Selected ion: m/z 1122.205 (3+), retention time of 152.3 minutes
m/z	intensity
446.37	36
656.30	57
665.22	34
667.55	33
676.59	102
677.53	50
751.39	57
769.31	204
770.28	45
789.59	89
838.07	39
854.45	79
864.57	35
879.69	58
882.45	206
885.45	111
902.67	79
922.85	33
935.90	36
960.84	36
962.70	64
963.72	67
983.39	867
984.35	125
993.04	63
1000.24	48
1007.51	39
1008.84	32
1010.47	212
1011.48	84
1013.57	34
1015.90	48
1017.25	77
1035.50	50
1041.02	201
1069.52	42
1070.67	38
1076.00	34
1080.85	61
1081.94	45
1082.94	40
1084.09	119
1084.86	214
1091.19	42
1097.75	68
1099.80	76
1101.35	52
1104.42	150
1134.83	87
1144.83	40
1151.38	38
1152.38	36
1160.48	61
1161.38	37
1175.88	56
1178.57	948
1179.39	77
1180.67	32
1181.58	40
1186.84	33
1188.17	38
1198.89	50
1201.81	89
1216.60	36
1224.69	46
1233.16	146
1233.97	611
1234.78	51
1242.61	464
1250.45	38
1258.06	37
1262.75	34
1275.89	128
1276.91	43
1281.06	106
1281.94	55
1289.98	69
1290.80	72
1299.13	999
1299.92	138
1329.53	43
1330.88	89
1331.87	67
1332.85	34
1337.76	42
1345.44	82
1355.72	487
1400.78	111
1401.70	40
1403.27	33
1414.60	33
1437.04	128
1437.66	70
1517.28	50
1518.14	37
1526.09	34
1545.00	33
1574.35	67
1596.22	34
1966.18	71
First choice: GC(+57.02)DC(+57.02)YIIQSTSDPVNEHIMELLIMVDALK, almost certain, 99%
Mods: carbamidomethylation on C2 and carbamidomethylation on C4 | Formula: C144H234N36O48S4 | Monoisotopic mass: 3363.5859 Da | Explained intensity: 55% | Protein's organism: Bacillus subtilis | Measured neutral mass: 3363.593 Da | Order taken from the database: G1-C2, D3-C4, P13-V14, N15-E16, H17-I18, M24-V25, D26-K29
Annotation:
446.37 → y4
656.30 → b5
676.59 → y6
677.53 → y6+i
769.31 → b6
770.28 → b6+i
789.59 → y7
882.45 → b7
885.45 → y15^2
902.67 → y8
983.39 → y17^2
1010.47 → b8
1011.48 → b8+i
1015.90 → y9
1041.02 → y18^2
1084.09 → y19^2
1134.83 → y20^2
1144.83 → y10
1178.57 → y21^2
1180.67 → b10-H2O
1181.58 → b10-NH3
1233.16 → y22-H2O^2
1242.61 → y22^2
1275.89 → y11
1276.91 → y11+i
1299.13 → y23^2
1345.44 → b23^2
1400.78 → b12
1401.70 → b12+i
1437.04 → y25^2
1526.09 → y13
1574.35 → y27^2

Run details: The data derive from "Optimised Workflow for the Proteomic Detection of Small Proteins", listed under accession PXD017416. The sample under study is from Bacillus subtilis subsp. subtilis str. 168. Recorded for this sample: strain: 168 trp+; material: cells; extract: trypsin digest; method: LTQ Orbitrap Elite, CID. Enzyme used for proteolysis: trypsin. The experiment used CID for fragmentation. Expect fragment mass errors of up to 0.5 m/z.